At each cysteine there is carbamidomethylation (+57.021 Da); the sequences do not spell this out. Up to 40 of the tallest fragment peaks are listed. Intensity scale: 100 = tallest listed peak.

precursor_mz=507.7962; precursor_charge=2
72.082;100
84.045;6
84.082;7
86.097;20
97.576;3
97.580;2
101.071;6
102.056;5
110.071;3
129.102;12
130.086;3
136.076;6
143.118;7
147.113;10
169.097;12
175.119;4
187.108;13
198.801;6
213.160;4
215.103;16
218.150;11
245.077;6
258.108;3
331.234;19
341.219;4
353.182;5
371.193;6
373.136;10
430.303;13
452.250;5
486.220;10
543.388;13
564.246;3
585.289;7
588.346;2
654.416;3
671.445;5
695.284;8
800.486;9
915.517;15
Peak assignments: 147.113 y1 +K | 218.150 y2 +A | 331.234 y3 +L | 430.303 y4 +V | 543.388 y5 +I | 671.445 y6 +Q | 800.486 y7 +E | 915.517 y8 +D | 215.103 b2 +VD | 585.289 b5 +EQI | 129.102 y1-18 | 130.086 y1-17 | 654.416 y6-17 | 187.108 a2 | 213.160 internal-IV | 245.077 internal-DE | 258.108 internal-EQ | 341.219 internal-QIV | 353.182 internal-EQI-18 | 371.193 internal-EQI | 373.136 internal-DEQ | 486.220 internal-DEQI | 72.082 imm. V | 84.045 imm. E-18 | 84.082 imm. K-17 | 86.097 imm. L/I | 101.071 imm. Q | 102.056 imm. E
ID: VDEQIVLAK (confidence 0.99)
PTMs: none; Elemental formula: C45H79N11O15; Source protein: Snf7-related (G4VK88); Protein positions: 43-51; Organism: Schistosoma mansoni

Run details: Species sampled: Schistosoma mansoni. Enzymatic digestion was performed using trypsin.